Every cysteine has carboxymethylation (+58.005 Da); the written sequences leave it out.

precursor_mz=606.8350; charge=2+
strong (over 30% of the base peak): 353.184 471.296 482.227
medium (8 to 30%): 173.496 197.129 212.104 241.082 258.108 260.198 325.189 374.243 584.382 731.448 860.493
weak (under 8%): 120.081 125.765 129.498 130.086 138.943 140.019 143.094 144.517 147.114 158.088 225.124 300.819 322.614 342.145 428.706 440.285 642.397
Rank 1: [Gln->pyro-Glu]-QLQEFIPNIK
Probability correct: 0.99
PTMs: cyclisation to pyroglutamate on the N-terminus; Chemical formula: C57H89N13O16; Precursor error: +0.3 ppm; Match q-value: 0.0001; From protein: Transcription termination factor 1 (TTF1, Q15361); Observed mass: 1211.655 Da; Order not shown by the fragments: Q1-L2
What each peak is: 471.296 y4, 482.227 b4, 353.184 b3, 731.448 y6, 258.108 internal QE, 584.382 y5, 212.104 internal PN, 325.189 a3, 860.493 y7, 374.243 y3, 197.129 a2, 260.198 y2, 147.114 y1, 120.081 F immonium, 225.124 b2, 130.086 y1-NH3

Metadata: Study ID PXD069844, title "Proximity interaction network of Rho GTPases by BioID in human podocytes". Sample source (organism): Homo sapiens. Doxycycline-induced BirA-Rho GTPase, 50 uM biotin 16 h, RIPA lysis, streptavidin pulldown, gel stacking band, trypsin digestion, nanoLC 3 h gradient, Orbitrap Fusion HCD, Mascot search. Sample details: material: immortalized podocytes, streptavidin pulldown; treatment: BioID bait Cdc42; genotype: wild type. Proteins were proteolysed with trypsin. Instrument = Orbitrap Fusion.